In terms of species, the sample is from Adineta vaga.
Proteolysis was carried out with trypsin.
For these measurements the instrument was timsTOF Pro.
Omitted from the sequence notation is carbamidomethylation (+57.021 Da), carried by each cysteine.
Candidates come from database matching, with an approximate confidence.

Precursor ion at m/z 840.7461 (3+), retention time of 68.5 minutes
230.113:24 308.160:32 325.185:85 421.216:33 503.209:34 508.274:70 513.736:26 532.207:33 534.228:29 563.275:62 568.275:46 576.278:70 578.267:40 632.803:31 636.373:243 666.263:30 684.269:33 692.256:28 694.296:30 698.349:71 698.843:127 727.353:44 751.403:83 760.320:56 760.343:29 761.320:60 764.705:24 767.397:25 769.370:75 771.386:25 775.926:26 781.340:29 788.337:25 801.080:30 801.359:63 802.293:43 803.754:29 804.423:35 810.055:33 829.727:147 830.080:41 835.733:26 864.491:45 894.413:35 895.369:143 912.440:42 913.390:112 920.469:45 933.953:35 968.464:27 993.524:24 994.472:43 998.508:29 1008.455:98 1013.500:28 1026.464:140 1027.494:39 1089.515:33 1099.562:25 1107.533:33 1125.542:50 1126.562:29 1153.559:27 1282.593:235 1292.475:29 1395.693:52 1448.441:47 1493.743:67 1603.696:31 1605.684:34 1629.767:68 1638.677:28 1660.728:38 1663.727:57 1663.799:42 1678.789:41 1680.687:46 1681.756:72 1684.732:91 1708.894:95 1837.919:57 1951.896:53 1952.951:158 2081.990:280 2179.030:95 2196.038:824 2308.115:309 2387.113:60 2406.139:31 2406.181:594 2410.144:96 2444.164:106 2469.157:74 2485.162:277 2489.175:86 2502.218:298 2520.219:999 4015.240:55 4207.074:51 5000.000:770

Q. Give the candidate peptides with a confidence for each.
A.
  NPLNEDETLVLECELDKPTYK (almost certain)

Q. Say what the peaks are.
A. y4 508.274, y5 636.373, y6 751.403, y7 864.491, y8 993.524, y9 1153.559, y10 1282.593, y11 1395.693, y11^2 698.349, y13^2 804.423, y14 1708.894, y15 1837.919, y16 1952.951, y17 2081.990, y18 2196.038, y20 2406.181, b3 325.185, b5 568.275, b8 913.390, b9 1026.464, b10 1125.542, y10-H2O^2 632.803, y16-NH3^2 968.464, y18-NH3 2179.030, y18-H2O^2 1089.515, b3-NH3 308.160, b4-H2O 421.216, b6-NH3 666.263, b8-H2O 895.369, b9-H2O 1008.455, b10-H2O 1107.533, precursor 2520.219, internal-LECE 532.207